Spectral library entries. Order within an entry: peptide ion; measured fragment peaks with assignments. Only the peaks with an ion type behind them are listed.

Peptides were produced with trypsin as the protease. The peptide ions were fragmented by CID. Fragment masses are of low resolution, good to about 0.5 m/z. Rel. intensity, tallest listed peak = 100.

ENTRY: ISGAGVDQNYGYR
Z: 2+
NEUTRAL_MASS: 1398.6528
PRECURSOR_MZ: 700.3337
m/z	intensidade	atribuição
1286.6	3	y12
1225.6	3	b12
1200.7	5	y11+i
1199.8	9	y11
1143.7	2	y10+i
1142.6	4	y10
1072.5	19	y9+i
1071.5	48	y9
1015.6	6	y8+i
1014.5	13	y8
1005.4	5	b10
987.5	5	b10-H2O
916.4	43	y7+i
915.4	100	y7
898.4	5	y7-NH3
842.3	3	b9
824.4	3	b9-H2O
801.4	10	y6+i
800.5	27	y6
783.4	2	y6-NH3
728.4	3	b8
710.4	3	b8-H2O
691.2	25	precursor-H2O^2
672.2	23	y5
643.9	45	y12^2
600.4	81	b7 or y11^2
582.4	4	b7-H2O
571.9	13	y10^2
559.2	2	y4+i
558.3	13	y4
536.3	5	y9^2
486.3	2	b6+i
485.2	14	b6
468.2	2	b6-H2O+i
467.2	9	b6-H2O
457.2	7	a6
396.1	3	y3+i
395.1	21	y3
338.2	3	y2
329.2	4	b4
301.2	6	a4
240.0	2	b3-H2O
Estimated probability: 99%